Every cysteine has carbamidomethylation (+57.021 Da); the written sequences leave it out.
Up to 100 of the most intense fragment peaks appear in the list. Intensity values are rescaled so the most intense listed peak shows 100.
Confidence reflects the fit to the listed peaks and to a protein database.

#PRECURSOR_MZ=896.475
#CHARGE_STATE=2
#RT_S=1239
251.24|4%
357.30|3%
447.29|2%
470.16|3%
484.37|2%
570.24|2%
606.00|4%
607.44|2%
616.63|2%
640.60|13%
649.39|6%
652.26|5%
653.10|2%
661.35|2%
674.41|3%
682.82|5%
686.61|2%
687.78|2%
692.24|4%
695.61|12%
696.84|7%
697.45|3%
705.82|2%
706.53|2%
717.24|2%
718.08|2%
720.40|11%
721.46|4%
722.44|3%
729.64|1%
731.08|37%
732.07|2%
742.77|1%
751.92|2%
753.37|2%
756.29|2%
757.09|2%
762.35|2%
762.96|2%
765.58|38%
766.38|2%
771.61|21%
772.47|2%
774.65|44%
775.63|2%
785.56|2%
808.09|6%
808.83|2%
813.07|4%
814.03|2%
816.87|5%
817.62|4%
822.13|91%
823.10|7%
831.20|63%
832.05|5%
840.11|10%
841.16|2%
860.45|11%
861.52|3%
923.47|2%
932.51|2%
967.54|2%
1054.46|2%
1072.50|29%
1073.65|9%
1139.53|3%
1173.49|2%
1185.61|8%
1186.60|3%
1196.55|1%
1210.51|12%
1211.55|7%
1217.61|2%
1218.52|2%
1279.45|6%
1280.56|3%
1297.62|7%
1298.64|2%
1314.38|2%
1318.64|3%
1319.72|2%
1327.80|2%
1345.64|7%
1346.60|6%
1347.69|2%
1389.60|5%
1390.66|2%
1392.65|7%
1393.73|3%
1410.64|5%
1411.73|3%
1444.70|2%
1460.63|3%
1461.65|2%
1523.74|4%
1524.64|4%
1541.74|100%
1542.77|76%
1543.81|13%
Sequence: IHPVCLPDRETAASLL
Confidence in the match: 0.99
Monoisotopic mass: 1790.9349 Da | Backbone bonds with an ion: 12 of 15 | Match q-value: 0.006 | Protein's organism: Homo sapiens | Neutral mass: 1790.935 Da
Peak labels: {"y8": 860.45, "y10": 1072.50, "y11": 1185.61, "y12": 1345.64, "y13": 1444.70, "y14": 1541.74, "y14^2": 771.61, "y15^2": 840.11, "b2": 251.24, "b4": 447.29, "b6": 720.40, "b8": 932.51, "b10": 1217.61, "b11": 1318.64, "b12": 1389.60, "b12^2": 695.61, "b13": 1460.63, "b13^2": 731.08, "b14^2": 774.65, "y14-18": 1523.74, "b14-18^2": 765.58, "b15-18^2": 822.13, "b15^2 or y15-18^2": 831.20, "b6 13C": 721.46, "y8 13C": 861.52, "y10 13C": 1073.65, "y11 13C": 1186.60, "b10 13C": 1218.52, "b11 13C": 1319.72, "y12 13C": 1346.60, "b12 13C": 1390.66, "b13 13C": 1461.65, "y14-18 13C": 1524.64, "y14 13C": 1542.77}

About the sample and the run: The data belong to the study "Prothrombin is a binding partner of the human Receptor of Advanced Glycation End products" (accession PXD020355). Biological source: Homo sapiens. Experimental condition: material: plasma; extract: pull-down eluate, SDS-PAGE gel band, trypsin and chymotrypsin in-gel digest; fraction: gel spot 14. The digestion used chymotrypsin. MS instrument: LTQ Orbitrap | fragmentation: CID. Low-resolution MS/MS; allow 0.5 m/z on fragment masses.